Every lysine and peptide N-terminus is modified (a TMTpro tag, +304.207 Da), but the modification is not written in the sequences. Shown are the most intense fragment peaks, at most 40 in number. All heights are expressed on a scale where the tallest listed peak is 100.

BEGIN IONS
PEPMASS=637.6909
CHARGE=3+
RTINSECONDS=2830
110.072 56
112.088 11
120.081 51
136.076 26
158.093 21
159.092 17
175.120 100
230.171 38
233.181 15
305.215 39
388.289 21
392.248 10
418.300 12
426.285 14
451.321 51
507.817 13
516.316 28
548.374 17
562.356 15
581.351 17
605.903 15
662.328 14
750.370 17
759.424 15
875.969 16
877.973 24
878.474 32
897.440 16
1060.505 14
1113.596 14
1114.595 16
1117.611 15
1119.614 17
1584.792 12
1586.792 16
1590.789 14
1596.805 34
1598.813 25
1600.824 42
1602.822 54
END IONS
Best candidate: NKYFWQNFR (0.99)
Mods: only the fixed ones; Molecular formula: C79[13C]14H133N19[15N]4O20; Calculated mass: 1910.0448 Da; Mass error: +3.2 ppm; Explained intensity: 36%; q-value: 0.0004; Protein's organism: Mus musculus; Neutral mass: 1910.051 Da; Residues whose order the peaks leave open: N1-K2, W5-F8
Ions assigned: 175.120 is y1, 120.081 is immonium F, 305.215 is tag ion, 136.076 is immonium Y, 158.093 is y1-NH3, 581.351 is b4++, 159.092 is immonium W, 750.370 is y5, 897.440 is y6, 1060.505 is y7, 426.285 is b2++, 507.817 is b3++, 112.088 is immonium R-NH3

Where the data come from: Origin (species): Mus musculus. The study examines how protein solubility changes in mouse liver with age, profiling soluble and insoluble (insolubilome) protein fractions. Liver tissue fractions from mice of different ages were TMT 18-plex labelled, pooled and fractionated, so each run holds all conditions. The proteins had been digested by trypsin. Fragmentation was carried out by HCD, with Orbitrap Exploris 480 as the instrument.